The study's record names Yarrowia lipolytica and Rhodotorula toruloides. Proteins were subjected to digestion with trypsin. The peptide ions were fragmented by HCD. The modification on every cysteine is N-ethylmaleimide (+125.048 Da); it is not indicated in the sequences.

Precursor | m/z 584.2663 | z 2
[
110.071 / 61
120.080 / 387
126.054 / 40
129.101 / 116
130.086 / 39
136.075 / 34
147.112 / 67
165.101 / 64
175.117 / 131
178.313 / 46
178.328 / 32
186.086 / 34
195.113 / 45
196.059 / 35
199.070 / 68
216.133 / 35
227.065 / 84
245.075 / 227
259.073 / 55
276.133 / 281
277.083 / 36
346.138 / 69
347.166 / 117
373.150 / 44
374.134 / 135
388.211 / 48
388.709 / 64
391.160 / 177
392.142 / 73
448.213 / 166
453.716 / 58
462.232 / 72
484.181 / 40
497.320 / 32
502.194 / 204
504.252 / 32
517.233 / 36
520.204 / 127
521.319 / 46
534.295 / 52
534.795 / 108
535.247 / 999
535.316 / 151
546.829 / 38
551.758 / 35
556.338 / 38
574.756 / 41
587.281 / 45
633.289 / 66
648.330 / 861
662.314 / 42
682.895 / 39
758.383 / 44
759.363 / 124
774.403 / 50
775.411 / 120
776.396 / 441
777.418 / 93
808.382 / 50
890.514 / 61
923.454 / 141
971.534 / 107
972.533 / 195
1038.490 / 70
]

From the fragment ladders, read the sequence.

Precursor at m/z 584.2663 and 2+, hence neutral mass 1166.518 Da.

With water plus a proton (19.018) as the starting point, the y ladder from the C-terminus reads:
y1 175.117: +156.099 = R
y3 347.166: +172.049 = a gap that could be D + G
y4 448.213: +101.047 = T
y5 535.247: +87.034 = S
y6 648.330: +113.083 = L/I
y7 776.396: +128.066 = Q
y8 923.454: +147.058 = F
y9 1038.490: +115.036 = D
Step from the last y ion to MH+: 129.04 = E

b series, read from the N-terminus, starting from a proton (1.007):
b2 245.075: +244.068 = a gap that could be D + E
b3 392.142: +147.067 = F
b4 520.204: +128.062 = Q
b5 633.289: +113.085 = L/I

Together the steps give EDFQLST[gap 172.049]R, with each open stretch written as its mass. Each L may be isoleucine.

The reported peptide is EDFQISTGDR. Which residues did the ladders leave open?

The gap of 172.049 is GD, calculated 172.048.
Total: 1166.520 Da calculated, 1166.518 Da from the precursor.

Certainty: 99%
Fragment annotation: imm. F at 120.080, y1 at 175.117, b2-H2O at 227.065, b2 at 245.075, internal FQ at 276.133, y3 at 347.166, b3-H2O at 374.134, internal DFQ at 391.160, b3 at 392.142, y4 at 448.213, y8-NH3^2+ at 453.716, y8^2+ at 462.232, b4-H2O at 502.194, y5-H2O at 517.233, b4 at 520.204, y5 at 535.247, b5 at 633.289, y6 at 648.330, y7-H2O at 758.383, y7-NH3 at 759.363, y7 at 776.396, y8 at 923.454, y9 at 1038.490